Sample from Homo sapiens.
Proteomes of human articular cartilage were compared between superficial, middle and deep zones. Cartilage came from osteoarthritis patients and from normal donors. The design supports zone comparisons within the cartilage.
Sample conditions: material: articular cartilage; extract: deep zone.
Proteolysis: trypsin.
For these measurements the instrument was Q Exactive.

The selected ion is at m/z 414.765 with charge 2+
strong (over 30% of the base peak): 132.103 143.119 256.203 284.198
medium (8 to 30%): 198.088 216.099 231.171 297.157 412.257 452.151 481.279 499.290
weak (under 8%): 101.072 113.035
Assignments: y1 +I = 132.103 | y2 +V = 231.171 | b2 +(cam)-LL = 284.198 | b3 +Q = 412.257 | b4 +S = 499.290 | b4-H2O = 481.279 | a1 = 143.119 | a2 = 256.203 | internal-QS-H2O = 198.088 | internal-QS = 216.099 | imm. Q = 101.072
Top hit: (cam)-LLQSVVI - 75%